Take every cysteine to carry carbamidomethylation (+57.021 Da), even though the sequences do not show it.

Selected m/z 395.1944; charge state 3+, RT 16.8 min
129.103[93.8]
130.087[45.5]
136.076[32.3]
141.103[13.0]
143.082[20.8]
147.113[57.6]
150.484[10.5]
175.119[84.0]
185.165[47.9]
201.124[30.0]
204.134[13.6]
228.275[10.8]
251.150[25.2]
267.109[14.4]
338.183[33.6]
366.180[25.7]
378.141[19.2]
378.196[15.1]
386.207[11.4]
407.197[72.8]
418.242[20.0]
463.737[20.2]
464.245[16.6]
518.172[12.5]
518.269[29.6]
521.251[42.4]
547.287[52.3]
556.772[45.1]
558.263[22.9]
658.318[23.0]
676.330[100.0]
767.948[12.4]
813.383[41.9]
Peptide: AADLHEEKDR
ID confidence: firm
Chemical formula: C48H78N16O19
Cleavages seen: 8 of 9
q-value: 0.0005
Protein match: Aminopeptidase (101743240, I3VR81)
Position in protein: 801-810
Marked peaks: 143.082 [b2+]; 175.119 [y1+]; 251.150 [LH internal]; 267.109 [HE internal]; 366.180 [DLH internal]; 407.197 [y6++]; 418.242 [y3+]; 463.737 [y7++]; 521.251 [y8++]; 547.287 [y4+]; 556.772 [y9++]; 658.318 [y5-H2O+]; 676.330 [y5+]; 813.383 [y6+]

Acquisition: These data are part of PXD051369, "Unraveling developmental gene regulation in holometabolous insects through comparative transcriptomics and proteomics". Organism of origin: Bombyx mori. Sample details: material: whole animal; time: egg, freshly laid (white); stage: egg. enzyme=trypsin. Note that the data were acquired on Orbitrap Exploris 480 with HCD fragmentation.